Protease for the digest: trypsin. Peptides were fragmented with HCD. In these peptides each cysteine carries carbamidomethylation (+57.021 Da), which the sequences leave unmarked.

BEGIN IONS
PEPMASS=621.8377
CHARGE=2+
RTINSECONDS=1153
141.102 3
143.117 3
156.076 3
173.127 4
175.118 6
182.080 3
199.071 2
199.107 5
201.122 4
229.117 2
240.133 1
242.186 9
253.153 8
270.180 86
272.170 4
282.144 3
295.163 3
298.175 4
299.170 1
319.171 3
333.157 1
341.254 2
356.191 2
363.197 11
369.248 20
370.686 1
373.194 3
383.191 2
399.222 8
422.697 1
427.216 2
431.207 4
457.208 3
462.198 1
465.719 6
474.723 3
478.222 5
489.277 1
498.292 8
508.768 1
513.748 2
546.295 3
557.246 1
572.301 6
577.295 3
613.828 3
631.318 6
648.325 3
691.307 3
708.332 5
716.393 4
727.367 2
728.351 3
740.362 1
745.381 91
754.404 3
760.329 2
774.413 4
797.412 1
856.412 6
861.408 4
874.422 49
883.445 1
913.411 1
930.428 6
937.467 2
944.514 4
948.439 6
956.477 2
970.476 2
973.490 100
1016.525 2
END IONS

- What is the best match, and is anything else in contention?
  {"[Acetyl]-VKVEPAVDTSR": "90%", "VK[Acetyl]VEPAVDTSR": "5%"}

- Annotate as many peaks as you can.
  175.118 y1 +R, 363.197 y3 +TS, 478.222 y4 +D, 577.295 y5 +V, 648.325 y6 +A, 745.381 y7 +P, 373.194 y7^2, 874.422 y8 +E, 973.490 y9 +V, 270.180 b2 +[Acetyl]-VK, 369.248 b3 +V, 498.292 b4 +E, 298.175 b5^2 +P, 727.367 y7-18, 728.351 y7-17, 856.412 y8-18, 253.153 b2-17, 242.186 a2, 341.254 a3, 201.122 VE-28 internal, 229.117 VE internal, 383.191 PAVD internal

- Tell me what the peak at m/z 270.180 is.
  It is b2 at m/z 270.180: the first 2 residues (VK), charge 1+.

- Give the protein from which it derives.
  Filamin-B (FLNB, O75369), residues 1220 to 1230.

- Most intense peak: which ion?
  The peak at m/z 973.490 is y9: the last 9 residues (VEPAVDTSR), charge 1+.